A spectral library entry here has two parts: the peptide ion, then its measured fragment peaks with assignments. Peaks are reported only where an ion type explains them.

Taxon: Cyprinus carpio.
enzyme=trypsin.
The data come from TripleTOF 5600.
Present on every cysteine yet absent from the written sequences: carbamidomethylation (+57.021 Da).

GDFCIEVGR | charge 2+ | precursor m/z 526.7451
(120.080 235) "Imm-F"
(215.113 50) "y2-NH3"
(246.127 60) "int CI-CO"
(274.121 149) "int CI"
(308.106 86) "int FC"
(320.122 62) "b3"
(331.209 185) "y3"
(460.250 669) "y4"
(480.159 62) "b4"
(573.335 999) "y5"
(733.361 629) "y6"
(880.443 148) "y7"
P(correct): 0.99

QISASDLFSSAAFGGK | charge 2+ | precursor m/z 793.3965
(120.081 264) "Imm-F"
(129.101 191) "y1-H2O"
(214.155 150) "a2"
(225.120 110) "b2-NH3"
(242.152 148) "b2"
(408.220 226) "y4"
(470.220 146) "b5-NH3"
(479.264 380) "y5"
(550.299 146) "y6"
(697.362 110) "b7-H2O"
(698.341 153) "b7-NH3"
(724.361 639) "y8"
(784.399 301) "prec-H2O++"
(871.434 602) "y9"
(1099.523 112) "y11"
(1160.539 110) "b12-H2O"
(1186.570 370) "y12"
(1257.616 224) "y13"
(1344.650 999) "y14"
P(correct): 0.99

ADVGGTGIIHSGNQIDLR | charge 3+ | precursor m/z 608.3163
(159.079 91) "a2"
(175.122 161) "y1"
(272.126 111) "int DVG"
(273.120 137) "int GGTG"
(286.140 108) "b3"
(288.203 974) "y2"
(386.207 128) "y3-NH3"
(602.306 92) "prec-H2O+++"
(741.400 115) "y6-NH3"
(810.434 103) "y16-NH3++"
(815.436 320) "y7"
(902.472 999) "y8"
(1022.511 89) "y9-NH3"
(1039.530 688) "y9"
(1152.612 273) "y10"
(1322.710 90) "y12"
(1519.798 177) "y15-H2O"
(1537.814 546) "y15"
(1636.892 90) "y16"
P(correct): 0.99